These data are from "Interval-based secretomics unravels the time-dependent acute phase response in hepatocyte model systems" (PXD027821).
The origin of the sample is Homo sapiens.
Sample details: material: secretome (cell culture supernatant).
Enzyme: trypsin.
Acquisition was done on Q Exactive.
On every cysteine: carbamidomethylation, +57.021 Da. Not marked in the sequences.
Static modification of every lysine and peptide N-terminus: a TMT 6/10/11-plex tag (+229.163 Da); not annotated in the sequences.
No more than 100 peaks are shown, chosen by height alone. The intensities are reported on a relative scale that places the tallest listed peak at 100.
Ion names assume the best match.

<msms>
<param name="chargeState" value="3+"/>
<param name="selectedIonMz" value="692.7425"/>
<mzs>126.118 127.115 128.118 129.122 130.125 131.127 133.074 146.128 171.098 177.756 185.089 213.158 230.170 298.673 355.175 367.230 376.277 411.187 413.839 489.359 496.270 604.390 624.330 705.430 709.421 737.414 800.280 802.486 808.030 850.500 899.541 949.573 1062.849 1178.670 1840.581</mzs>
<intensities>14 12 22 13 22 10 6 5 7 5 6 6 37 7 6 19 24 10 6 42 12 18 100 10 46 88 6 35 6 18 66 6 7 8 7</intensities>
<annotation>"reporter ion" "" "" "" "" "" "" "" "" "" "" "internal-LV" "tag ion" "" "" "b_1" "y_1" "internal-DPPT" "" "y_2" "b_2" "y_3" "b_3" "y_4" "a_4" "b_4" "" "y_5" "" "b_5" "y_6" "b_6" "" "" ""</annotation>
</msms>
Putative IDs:
1. HEQILVLDPPTDLK [0.99]
Formula: C89[13C]8H160N20[15N]2O27
Calculated mass: 2075.2032 Da
Mass error: +1.2 ppm
Bond coverage: 12 of 13
Protein match: Vesicle-associated membrane protein-associated protein A (VAPA, Q9P0L0)
Order not shown by the fragments: L7-D8